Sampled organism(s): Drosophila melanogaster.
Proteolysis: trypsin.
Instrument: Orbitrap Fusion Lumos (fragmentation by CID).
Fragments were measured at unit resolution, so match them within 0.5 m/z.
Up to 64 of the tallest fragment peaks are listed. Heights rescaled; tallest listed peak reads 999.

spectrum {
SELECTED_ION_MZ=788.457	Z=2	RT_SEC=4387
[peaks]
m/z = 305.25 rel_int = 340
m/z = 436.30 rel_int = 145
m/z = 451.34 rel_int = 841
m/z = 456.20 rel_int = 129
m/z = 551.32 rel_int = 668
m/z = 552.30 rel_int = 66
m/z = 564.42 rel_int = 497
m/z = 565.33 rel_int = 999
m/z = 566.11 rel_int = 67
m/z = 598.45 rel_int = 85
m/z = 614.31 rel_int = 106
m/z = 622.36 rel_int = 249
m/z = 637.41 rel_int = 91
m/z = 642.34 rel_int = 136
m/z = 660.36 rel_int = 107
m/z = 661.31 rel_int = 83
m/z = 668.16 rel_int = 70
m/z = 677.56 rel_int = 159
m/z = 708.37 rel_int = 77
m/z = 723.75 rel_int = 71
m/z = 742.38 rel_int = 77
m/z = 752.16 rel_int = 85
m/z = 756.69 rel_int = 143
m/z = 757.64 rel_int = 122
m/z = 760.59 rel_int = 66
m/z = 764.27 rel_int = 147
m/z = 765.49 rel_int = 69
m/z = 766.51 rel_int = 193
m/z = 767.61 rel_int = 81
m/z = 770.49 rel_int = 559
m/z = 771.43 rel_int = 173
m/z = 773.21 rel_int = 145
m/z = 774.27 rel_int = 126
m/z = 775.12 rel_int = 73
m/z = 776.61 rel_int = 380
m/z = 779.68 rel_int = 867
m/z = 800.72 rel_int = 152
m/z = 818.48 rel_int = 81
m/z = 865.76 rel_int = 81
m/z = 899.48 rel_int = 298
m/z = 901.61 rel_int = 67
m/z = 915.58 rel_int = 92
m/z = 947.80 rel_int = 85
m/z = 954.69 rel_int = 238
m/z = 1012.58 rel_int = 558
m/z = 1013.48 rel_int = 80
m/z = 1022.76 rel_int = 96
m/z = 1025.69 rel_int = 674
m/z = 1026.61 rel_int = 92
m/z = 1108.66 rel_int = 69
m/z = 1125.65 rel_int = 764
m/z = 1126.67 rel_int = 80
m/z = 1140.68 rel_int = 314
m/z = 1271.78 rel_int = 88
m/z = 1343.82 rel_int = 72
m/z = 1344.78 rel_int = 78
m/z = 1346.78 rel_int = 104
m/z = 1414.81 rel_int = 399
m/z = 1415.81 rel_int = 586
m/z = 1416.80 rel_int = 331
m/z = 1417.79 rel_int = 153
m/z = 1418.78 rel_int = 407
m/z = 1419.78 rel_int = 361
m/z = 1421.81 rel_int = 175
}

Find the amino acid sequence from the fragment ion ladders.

The 2+ precursor at m/z 788.457 corresponds to a neutral mass of 1574.899 Da.

y ladder from the C-terminus, baseline water + proton = 19.018:
y1 451.34: +432.32 = K(+304.21)
y2 564.42: +113.08 = L/I
y3 677.56: +113.14 = L/I
y5 954.69: +277.13 = possibly N + Y (order not shown)
y6 1025.69: +71.00 = A
y7 1140.68: +114.99 = D
Last y ion to whole peptide (MH+): 435.23 = M with the terminal +304.21

The b ladder begins at 1.007 (a proton) and is read from the N-terminus:
b1 436.30: +435.29 = M with the terminal +304.21
b2 551.32: +115.02 = D
b3 622.36: +71.04 = A
b5 899.48: +277.12 = possibly N + Y (order not shown)
b6 1012.58: +113.10 = L/I
b7 1125.65: +113.07 = L/I
Delta (MH+ - H2O - last b): 432.25 = K(+304.21)

From these steps alone: (+304.21)-MDA[277.12 Da]LLK(+304.21). I and L are not distinguished.

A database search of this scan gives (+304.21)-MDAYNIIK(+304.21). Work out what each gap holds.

277.12 = YN (calculated 277.106)
Its calculated mass is 1574.899 Da, and the precursor gives 1574.899.

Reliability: 98%
Ion assignments:
436.30 → b1
451.34 → y1
551.32 → b2
552.30 → b2 13C
564.42 → y2
622.36 → b3
677.56 → y3
779.68 → precursor-H2O++
899.48 → b5
954.69 → y5
1012.58 → b6
1013.48 → b6 13C
1025.69 → y6
1026.61 → y6 13C
1108.66 → b7-NH3
1125.65 → b7
1126.67 → b7 13C
1140.68 → y7